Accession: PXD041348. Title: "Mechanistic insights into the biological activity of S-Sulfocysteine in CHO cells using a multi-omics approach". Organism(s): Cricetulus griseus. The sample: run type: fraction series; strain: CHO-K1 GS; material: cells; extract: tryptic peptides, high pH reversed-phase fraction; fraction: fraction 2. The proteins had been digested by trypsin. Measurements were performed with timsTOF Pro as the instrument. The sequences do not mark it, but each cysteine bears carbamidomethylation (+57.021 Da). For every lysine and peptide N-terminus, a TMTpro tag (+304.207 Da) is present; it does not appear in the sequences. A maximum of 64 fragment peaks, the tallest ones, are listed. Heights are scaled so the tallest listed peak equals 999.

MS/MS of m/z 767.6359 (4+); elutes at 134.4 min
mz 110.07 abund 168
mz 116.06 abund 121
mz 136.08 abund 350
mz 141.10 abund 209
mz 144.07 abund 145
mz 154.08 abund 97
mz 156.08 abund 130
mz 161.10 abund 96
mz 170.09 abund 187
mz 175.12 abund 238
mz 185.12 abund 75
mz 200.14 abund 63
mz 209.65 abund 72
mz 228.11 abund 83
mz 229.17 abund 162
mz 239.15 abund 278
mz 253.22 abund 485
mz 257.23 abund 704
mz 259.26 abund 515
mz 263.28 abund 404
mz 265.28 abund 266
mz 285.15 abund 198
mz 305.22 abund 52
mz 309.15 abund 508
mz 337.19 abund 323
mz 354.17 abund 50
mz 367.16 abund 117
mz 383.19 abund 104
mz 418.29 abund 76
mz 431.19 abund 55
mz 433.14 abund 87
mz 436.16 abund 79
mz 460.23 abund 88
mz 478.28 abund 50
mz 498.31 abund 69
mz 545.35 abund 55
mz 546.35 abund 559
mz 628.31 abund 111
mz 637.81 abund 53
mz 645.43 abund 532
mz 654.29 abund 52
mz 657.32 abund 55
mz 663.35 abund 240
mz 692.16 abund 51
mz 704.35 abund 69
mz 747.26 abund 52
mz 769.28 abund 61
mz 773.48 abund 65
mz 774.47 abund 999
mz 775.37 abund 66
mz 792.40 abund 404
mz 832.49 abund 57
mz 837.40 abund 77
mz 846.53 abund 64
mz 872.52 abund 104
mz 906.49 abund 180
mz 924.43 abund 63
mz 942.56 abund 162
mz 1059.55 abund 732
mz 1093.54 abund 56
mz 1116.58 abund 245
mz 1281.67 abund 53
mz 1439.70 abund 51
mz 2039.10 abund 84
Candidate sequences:
- LQVEPAVDTSGVQCYGPGIEGQGVFR [strong, 90%]
Mass error: -8.5 ppm; Share of listed intensity explained: 42%; Bonds covered: 12 of 25; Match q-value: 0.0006; Observed mass: 3066.514 Da; Residues the ladder does not order: P5-A6, V7-Q13, C14-Y15, P17-I19, G21-Q22, G23-F25
Interpreted peaks: b4 (774.47), y10 (1059.55), b2 (546.35), b3 (645.43), y7 (792.40), Imm-Y (136.08), y11 (1116.58), y6 (663.35), y1 (175.12), internal GVQ (285.15), b6 (942.56), internal PAVD (383.19), b1 (418.29), y7-NH3 (775.37), whole tag (305.22), y13 (1439.70), y4 (478.28)